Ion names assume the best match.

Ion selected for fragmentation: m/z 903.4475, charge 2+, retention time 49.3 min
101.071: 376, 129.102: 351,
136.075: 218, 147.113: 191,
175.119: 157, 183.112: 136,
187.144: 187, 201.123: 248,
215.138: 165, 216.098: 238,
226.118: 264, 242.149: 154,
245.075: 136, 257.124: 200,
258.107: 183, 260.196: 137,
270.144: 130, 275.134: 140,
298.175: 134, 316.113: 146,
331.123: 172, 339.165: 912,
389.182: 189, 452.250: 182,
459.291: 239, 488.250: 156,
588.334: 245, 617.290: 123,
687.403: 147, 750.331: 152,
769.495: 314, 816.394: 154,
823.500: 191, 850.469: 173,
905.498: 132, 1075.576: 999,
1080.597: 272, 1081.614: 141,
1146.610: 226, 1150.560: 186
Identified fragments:
147.11 → y1
260.20 → y2
459.29 → y4
588.33 → y5
687.40 → y6
850.47 → y7
1075.58 → y9
1146.61 → y10
201.12 → b2
129.10 → y1-H2O
183.11 → b2-H2O
270.14 → b3-H2O
316.11 → internal DEA
331.12 → internal SQD
389.18 → internal PQY
488.25 → internal PQYV
617.29 → internal PQYVE
101.07 → immonium Q
136.08 → immonium Y
Best candidate: ISSQDEAPQYVEAQIK
Estimated confidence: 0.99
Mods: none; Molecular formula: C78H124N20O29; Share of listed intensity explained: 50%; From protein: GH01576p (msk, Q86NK4); Taxon: Drosophila melanogaster; Precursor neutral mass: 1804.880 Da; Peptide ends: one end was not made by the enzyme; Stretches of unproven order: I1-S2, S3-E6, P8-Q9, A13-Q14

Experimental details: Sample organism: Drosophila melanogaster. Cleaved with trypsin. Mass spectrometer Q Exactive, fragmentation HCD.